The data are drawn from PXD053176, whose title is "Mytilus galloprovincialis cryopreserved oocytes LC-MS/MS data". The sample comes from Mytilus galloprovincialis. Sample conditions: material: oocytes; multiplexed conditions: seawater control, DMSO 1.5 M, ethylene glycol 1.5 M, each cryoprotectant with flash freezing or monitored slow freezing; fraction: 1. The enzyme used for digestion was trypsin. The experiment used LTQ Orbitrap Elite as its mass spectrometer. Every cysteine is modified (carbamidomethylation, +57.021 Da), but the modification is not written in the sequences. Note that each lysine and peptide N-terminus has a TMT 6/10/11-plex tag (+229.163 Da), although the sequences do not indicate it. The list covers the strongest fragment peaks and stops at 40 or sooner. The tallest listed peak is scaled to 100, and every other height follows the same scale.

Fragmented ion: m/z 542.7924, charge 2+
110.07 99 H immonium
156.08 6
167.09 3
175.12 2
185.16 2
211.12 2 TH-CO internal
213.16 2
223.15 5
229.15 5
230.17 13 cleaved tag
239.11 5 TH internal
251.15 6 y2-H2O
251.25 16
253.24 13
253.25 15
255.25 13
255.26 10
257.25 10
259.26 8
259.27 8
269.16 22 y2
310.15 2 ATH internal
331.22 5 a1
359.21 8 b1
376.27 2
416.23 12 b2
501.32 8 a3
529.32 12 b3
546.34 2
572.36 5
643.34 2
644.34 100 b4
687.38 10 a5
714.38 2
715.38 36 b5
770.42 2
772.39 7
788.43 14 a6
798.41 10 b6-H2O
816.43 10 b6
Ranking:
1) EGLDATHL	almost certain
PTMs: only the fixed ones
Chemical formula: C44[13C]4H78N11[15N]O16
Monoisotopic mass: 1083.5763 Da
Share of listed intensity explained: 73%
Backbone bonds with an ion: 6 of 7
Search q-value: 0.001
Organism: Mytilus galloprovincialis
Residues the ladder does not order: H7-L8